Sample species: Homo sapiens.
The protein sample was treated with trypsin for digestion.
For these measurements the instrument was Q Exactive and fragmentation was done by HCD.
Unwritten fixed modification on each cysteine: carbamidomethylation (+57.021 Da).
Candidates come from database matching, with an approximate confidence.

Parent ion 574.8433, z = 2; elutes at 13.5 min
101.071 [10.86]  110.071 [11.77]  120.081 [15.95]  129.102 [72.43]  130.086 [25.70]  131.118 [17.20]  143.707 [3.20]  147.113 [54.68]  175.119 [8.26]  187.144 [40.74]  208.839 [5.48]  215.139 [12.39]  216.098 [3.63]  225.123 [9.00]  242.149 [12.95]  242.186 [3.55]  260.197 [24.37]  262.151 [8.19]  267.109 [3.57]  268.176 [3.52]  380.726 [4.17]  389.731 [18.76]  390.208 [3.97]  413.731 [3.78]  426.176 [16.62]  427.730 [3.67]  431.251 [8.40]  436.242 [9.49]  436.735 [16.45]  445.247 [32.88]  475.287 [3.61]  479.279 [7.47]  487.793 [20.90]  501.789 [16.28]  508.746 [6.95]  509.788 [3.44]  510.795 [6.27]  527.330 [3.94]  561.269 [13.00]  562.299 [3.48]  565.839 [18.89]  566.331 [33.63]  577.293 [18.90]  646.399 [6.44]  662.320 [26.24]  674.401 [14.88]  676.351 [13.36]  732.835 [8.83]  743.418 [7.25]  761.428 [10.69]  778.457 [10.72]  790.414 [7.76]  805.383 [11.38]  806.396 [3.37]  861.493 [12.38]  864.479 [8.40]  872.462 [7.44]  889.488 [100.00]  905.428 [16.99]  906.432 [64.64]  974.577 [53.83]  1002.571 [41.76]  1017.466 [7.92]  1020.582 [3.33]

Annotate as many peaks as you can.
ion	m/z
y1 +K	147.11
y2 +I	260.20
y4 +SQ	475.29
y7 +ELF	864.48
y8 +R	1020.58
y8(2+)	510.80
b4	527.33
b5 +F	674.40
b6 +S	761.43
b7 +Q	889.49
b7(2+)	445.25
b8 +I	1002.57
b8(2+)	501.79
y1-H2O	129.10
y1-NH3	130.09
y2-H2O	242.19
b2-NH3	268.18
b6-H2O	743.42
b7-NH3	872.46
b7-H2O(2+)	436.24
b7-NH3(2+)	436.74
a5	646.40
a7	861.49
a8	974.58
p-H2O(2+)	565.84
p-NH3(2+)	566.33
int(SQ)	216.10
int(QI)	242.15
immonium Q	101.07
immonium F	120.08

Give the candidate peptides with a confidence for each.
KRELFSQIK (0.99)

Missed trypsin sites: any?
No cut occurred after K1 and R2, so the count is 2.

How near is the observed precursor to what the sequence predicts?
Expected m/z 574.8429; deviation +0.6 ppm.

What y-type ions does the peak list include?
y1, y2, y4, y7 and y8.